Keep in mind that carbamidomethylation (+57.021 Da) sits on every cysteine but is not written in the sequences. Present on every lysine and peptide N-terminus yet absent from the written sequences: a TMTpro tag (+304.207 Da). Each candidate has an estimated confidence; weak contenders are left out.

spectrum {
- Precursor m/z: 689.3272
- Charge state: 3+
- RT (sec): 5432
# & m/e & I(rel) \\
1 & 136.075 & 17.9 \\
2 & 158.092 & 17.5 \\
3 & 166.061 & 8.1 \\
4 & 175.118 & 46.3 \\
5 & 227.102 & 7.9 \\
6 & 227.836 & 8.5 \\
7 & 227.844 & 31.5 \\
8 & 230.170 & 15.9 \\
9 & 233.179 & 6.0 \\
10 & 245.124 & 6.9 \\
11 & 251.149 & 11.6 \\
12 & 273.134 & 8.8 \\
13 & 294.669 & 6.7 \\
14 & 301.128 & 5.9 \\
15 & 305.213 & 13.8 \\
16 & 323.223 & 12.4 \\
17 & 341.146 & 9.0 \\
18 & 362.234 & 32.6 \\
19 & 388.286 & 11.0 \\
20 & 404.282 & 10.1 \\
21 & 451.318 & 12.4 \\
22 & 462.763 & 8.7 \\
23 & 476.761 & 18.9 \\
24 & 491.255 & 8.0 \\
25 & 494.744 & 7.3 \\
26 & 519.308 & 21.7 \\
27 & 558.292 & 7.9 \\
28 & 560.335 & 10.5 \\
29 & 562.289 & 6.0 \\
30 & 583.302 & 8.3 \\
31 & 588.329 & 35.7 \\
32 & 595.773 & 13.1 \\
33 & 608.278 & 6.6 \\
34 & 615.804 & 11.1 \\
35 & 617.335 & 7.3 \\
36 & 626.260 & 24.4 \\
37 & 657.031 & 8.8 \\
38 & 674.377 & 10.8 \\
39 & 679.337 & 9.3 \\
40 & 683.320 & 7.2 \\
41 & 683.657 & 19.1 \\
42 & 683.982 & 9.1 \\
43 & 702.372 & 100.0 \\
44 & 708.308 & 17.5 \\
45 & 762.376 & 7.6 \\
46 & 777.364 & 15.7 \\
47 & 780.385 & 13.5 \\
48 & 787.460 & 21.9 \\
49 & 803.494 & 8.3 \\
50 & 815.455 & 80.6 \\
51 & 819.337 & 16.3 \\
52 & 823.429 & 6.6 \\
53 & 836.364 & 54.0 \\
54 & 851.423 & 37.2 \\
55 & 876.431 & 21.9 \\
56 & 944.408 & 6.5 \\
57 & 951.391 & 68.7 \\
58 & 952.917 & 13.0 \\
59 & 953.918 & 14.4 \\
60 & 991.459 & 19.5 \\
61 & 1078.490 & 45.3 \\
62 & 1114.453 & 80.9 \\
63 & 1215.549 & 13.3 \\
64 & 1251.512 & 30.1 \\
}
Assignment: GPENLHYDQGCQTSR
Certainty: confident, 99%
Runners-up: nothing close
Mods: only the fixed ones; Chemical formula: C79[13C]7H133N25[15N]2O30S; Calculated monoisotopic mass: 2064.9608 Da; Explained intensity: 62%; Bonds covered: 10 of 14; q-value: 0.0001; From protein: Zinc finger MYM-type protein 2 (ZMYM2, Q9UBW7); Residues: 813-827; Taxon: Homo sapiens
Ion assignments: 702.372: b4, 1114.453: y9, 815.455: b5, 951.391: y8, 836.364: y7, 175.118: y1, 588.329: b3, 362.234: b1, 1251.512: y10, 626.260: y10^2, 787.460: a5, 476.761: b6^2, 136.075: Imm-Y, 158.092: y1-NH3, 708.308: y6, 819.337: y7-NH3, 305.213: tag ion, 251.149: LH internal, 615.804: b8^2, 674.377: a4, 560.335: a3, 341.146: PEN internal, 273.134: HY-CO internal, 491.255: y4, 227.102: PE internal, 558.292: b7^2, 683.320: parent-H2O^3, 245.124: y2-NH3, 301.128: HY internal

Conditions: The sample under study is from Homo sapiens. Cell pellets lysed in guanidine HCl, reduced, alkylated, LysC/trypsin digested, TMTpro 18-plex labelled and pooled; TiO2 phosphopeptide enrichment with flow-through kept; high-pH reversed-phase fractionation; Orbitrap LC-MS/MS with HCD MS2. Conditions of this sample: method: TMTpro 18-plex, Orbitrap HCD MS2. The digest was prepared with trypsin. Precursors were fragmented using HCD.